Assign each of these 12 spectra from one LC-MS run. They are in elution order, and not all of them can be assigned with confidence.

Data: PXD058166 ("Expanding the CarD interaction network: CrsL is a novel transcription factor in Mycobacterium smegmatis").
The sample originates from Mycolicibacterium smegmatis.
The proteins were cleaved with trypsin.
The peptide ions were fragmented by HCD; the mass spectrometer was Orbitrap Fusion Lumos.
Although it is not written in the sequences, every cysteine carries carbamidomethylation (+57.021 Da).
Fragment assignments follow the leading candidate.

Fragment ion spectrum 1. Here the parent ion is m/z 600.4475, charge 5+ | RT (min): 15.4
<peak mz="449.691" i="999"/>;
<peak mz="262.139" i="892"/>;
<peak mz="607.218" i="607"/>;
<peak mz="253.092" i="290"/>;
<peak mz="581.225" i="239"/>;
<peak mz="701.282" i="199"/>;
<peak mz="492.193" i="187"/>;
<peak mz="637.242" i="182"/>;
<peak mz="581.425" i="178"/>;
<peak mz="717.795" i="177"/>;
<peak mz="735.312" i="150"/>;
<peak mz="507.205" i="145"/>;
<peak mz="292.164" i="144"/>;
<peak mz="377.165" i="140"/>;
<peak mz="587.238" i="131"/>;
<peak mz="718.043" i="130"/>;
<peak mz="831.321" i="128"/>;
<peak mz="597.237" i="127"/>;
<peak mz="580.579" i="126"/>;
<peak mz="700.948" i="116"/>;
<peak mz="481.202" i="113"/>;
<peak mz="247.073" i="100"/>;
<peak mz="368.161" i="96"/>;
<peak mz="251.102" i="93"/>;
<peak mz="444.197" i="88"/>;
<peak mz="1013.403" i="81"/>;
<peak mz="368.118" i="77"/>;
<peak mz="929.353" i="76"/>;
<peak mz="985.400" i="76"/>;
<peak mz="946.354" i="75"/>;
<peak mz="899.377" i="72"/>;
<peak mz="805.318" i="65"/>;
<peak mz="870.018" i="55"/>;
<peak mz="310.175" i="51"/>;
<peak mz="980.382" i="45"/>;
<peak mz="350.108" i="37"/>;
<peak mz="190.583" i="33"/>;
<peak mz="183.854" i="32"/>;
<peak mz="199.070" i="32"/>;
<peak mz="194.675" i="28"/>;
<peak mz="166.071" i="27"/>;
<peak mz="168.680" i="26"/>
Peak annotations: none made
Candidate peptides: unknown

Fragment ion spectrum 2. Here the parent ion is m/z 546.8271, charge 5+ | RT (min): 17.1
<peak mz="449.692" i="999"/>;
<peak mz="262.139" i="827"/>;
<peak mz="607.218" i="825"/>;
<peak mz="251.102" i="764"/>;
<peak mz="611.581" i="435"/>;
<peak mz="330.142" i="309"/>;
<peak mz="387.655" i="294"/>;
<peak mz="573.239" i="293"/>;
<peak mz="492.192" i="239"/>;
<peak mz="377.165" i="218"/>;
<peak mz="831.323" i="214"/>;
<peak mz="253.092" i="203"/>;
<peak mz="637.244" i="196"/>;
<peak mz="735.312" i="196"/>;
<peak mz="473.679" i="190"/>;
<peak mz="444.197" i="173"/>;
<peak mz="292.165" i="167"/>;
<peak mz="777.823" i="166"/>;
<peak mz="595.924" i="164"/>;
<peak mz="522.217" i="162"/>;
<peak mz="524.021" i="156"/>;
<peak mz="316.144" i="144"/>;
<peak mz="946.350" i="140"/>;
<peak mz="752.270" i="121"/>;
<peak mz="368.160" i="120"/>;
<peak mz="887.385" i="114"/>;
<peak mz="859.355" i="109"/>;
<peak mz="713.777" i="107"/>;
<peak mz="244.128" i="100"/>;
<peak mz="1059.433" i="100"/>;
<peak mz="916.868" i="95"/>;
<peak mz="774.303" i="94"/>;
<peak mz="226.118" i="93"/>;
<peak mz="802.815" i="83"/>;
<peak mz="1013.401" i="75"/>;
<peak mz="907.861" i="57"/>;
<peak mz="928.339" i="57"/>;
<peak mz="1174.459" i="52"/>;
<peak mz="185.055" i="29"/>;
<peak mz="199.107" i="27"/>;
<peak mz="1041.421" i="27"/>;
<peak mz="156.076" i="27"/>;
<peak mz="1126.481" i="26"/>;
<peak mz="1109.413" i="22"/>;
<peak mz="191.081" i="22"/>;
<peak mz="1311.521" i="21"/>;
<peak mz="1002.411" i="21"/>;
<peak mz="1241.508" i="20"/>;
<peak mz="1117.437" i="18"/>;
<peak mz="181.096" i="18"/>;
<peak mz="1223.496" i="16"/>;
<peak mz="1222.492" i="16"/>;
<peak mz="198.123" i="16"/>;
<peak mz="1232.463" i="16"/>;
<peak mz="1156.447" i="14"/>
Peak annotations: none made
Candidate peptides: unidentified

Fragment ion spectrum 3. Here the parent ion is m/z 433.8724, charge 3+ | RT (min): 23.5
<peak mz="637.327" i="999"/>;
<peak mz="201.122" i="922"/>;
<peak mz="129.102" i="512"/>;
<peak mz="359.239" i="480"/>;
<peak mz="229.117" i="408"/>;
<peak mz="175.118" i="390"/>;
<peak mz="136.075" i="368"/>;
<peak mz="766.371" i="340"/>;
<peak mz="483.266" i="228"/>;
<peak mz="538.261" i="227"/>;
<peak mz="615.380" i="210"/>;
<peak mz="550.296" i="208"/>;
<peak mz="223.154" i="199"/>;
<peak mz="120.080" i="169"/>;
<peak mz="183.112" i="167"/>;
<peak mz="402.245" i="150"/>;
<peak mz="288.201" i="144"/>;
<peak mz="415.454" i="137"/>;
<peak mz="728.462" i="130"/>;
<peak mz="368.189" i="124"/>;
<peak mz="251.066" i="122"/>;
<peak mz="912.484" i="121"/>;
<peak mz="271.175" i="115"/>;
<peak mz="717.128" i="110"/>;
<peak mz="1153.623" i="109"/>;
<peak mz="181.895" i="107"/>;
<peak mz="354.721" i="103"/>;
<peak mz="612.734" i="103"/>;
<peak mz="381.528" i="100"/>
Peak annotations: none made
Candidate peptides: none found

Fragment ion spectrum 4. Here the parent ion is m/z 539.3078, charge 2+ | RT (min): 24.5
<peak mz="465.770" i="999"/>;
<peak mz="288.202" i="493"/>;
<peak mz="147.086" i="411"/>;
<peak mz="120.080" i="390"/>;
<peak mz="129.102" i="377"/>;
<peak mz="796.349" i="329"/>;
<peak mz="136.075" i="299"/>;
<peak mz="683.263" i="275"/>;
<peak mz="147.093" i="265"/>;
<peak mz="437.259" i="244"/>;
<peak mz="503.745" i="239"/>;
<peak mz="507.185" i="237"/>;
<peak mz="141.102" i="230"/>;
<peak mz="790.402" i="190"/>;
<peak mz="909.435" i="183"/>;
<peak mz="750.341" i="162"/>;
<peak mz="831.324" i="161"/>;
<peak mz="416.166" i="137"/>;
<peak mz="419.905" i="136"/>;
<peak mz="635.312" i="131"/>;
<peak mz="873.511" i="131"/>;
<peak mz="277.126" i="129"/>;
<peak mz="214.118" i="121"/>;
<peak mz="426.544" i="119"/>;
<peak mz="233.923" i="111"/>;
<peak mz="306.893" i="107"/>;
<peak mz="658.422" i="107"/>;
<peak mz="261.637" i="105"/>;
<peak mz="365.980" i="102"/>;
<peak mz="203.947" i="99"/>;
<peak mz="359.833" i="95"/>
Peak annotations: none made
Candidate peptides: no confident match

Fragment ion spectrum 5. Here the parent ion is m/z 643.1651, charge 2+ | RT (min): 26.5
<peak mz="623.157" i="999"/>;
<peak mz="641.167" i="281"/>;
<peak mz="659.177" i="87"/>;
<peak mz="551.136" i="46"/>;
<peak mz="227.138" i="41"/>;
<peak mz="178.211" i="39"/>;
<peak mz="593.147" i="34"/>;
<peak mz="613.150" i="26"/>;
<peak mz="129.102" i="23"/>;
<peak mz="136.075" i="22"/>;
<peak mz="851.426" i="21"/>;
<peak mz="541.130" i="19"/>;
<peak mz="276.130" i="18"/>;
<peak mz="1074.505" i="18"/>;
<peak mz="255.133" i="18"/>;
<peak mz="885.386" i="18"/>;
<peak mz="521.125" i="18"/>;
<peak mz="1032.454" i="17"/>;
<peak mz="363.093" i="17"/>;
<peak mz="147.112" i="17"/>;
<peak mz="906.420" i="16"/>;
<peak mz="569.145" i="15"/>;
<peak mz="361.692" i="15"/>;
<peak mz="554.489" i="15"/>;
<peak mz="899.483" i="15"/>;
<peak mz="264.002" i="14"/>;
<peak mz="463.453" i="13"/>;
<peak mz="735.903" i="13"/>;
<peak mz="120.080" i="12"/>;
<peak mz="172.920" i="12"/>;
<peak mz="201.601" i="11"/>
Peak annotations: none made
Candidate peptides: none found

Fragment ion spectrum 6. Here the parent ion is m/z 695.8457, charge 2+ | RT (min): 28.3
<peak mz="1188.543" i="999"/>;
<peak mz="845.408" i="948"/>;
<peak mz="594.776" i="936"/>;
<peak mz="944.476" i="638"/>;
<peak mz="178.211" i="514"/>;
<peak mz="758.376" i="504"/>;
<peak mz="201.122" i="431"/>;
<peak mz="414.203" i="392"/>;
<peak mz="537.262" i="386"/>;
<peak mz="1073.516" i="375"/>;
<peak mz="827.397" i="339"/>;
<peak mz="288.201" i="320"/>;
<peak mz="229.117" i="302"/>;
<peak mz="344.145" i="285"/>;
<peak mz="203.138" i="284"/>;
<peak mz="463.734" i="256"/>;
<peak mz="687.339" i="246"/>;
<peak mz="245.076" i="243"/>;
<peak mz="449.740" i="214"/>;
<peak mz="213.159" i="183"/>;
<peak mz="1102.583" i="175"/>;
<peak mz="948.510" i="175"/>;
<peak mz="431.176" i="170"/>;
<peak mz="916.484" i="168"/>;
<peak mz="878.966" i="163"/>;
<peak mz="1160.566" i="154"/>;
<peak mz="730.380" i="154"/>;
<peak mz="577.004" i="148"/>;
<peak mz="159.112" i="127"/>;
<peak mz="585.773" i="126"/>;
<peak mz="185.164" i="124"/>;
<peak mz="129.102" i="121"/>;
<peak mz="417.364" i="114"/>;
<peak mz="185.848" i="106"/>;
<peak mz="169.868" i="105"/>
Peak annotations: none made
Candidate peptides: unknown

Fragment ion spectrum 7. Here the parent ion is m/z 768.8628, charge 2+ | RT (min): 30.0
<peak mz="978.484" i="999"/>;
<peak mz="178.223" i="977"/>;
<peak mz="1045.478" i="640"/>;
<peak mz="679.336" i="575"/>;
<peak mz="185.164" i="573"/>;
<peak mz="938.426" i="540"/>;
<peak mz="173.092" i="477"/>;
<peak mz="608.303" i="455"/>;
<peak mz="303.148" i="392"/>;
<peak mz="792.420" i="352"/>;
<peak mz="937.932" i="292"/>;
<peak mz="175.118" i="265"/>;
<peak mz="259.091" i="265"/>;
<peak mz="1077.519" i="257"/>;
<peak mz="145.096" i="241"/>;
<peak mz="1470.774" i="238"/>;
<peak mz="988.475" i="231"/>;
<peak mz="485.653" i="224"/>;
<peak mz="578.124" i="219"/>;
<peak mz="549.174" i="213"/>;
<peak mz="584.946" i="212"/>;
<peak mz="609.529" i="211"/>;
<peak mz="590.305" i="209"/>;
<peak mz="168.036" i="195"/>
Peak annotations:
| m/z | ion |
|---|---|
| 608.303 | y(5) |
| 679.336 | y(6) +A |
| 792.420 | y(7) +L |
| 978.484 | y(9) +GE |
| 173.092 | b(2) +TA |
| 145.096 | a(2) |
Candidate peptides:
- TAEEQGELAFQDAK - fairly confident
Bond coverage: 5 of 13

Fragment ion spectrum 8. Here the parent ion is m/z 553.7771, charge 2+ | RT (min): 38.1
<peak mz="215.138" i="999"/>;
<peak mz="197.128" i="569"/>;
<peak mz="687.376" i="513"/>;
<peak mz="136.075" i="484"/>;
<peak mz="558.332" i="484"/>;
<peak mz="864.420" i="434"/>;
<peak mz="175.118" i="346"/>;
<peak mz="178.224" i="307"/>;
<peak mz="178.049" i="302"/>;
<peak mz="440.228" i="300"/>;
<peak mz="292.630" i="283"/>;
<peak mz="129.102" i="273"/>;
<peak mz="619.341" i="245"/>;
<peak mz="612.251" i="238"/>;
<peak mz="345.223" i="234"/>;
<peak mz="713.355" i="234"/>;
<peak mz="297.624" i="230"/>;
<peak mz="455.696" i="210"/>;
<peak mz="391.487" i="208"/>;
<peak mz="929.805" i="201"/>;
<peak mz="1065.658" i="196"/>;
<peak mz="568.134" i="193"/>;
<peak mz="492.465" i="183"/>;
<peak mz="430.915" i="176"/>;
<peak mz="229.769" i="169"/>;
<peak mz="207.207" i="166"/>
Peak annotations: none made
Candidate peptides: no peptide assigned

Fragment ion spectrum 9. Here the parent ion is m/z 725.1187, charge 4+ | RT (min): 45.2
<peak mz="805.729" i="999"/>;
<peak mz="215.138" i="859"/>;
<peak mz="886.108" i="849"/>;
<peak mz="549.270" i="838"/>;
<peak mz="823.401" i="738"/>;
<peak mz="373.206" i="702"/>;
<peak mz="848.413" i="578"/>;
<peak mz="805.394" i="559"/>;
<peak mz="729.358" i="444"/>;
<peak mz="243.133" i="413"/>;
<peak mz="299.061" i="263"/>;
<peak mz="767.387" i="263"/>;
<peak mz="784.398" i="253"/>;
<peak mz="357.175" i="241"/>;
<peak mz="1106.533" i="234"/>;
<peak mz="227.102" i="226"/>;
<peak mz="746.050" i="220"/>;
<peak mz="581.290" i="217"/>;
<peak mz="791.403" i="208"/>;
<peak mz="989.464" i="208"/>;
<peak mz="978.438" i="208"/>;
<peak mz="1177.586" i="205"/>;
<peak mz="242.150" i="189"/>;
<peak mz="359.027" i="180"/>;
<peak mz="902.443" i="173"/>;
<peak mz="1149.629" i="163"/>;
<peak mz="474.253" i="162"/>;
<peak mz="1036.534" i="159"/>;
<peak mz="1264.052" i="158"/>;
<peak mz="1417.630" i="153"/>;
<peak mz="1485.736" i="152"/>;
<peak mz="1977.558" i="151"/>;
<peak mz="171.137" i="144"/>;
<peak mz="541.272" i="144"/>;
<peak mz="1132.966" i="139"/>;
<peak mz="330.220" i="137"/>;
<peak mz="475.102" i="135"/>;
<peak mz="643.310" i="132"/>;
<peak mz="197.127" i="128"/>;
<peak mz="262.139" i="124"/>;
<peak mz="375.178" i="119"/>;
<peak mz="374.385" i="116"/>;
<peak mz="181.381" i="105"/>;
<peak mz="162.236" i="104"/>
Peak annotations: none made
Candidate peptides: unidentified

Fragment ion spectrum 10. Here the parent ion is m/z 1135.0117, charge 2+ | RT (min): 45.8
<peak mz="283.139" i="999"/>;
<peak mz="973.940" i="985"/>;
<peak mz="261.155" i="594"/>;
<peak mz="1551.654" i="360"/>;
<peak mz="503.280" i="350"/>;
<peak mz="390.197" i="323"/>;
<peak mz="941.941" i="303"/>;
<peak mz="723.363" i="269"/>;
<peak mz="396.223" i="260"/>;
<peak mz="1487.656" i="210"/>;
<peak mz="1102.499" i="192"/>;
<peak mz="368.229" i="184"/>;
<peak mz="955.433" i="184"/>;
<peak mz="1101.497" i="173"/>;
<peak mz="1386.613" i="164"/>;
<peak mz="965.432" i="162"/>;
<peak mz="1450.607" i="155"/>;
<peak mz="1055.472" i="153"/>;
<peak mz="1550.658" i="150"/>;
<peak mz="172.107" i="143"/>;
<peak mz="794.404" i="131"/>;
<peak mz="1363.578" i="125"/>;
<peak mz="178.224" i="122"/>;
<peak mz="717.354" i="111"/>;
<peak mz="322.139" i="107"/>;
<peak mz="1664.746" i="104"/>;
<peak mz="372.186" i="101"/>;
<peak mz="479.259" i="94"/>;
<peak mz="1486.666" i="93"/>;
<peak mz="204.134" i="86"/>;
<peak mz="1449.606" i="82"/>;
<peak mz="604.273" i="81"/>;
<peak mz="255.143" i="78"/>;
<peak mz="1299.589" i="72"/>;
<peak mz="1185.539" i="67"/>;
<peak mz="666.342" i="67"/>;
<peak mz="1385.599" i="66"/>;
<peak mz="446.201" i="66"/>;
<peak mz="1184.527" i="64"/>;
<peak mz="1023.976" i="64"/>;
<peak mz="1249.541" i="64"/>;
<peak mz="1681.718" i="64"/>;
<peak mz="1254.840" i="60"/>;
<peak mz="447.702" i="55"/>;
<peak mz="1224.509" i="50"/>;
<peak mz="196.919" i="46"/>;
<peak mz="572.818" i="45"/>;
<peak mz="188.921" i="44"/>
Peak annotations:
| m/z | ion |
|---|---|
| 1185.539 | y(9) |
| 1299.589 | y(10) +N |
| 1386.613 | y(11) +S |
| 1449.606 | b(13) |
Candidate peptides:
- M[+15.9949]PLYAAYGSNMHPEQM[+15.9949]LQR - doubtful
- M[+15.9949]PLYAAYGSNM[+15.9949]HPEQMLQR - doubtful
Same sequence; the site is what is uncertain.

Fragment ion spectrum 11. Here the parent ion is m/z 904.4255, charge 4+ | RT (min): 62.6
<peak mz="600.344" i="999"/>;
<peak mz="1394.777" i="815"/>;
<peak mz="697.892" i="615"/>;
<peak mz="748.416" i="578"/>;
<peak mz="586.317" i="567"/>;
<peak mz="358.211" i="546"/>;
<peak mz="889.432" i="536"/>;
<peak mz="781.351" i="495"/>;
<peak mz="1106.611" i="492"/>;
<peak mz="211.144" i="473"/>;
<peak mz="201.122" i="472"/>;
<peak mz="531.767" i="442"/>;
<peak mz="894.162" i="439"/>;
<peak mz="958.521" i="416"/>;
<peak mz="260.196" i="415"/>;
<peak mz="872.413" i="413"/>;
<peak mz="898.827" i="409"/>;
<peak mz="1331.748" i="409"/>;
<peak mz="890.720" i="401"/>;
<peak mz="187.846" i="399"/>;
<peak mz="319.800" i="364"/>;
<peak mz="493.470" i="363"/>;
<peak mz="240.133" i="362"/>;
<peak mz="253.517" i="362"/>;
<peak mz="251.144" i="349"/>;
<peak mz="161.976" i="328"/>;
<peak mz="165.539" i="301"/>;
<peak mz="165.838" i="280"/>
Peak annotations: none made
Candidate peptides: unidentified

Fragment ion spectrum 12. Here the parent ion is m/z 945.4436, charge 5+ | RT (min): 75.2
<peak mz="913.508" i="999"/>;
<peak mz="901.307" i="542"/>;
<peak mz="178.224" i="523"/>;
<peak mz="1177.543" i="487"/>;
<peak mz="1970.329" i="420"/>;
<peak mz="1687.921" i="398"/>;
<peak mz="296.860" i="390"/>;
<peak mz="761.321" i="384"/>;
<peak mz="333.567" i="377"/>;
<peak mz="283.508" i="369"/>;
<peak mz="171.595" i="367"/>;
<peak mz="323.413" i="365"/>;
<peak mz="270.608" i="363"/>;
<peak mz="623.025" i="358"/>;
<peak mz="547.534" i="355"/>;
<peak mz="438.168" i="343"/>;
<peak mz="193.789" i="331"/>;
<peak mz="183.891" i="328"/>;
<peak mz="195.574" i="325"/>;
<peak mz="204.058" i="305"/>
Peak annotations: none made
Candidate peptides: unassigned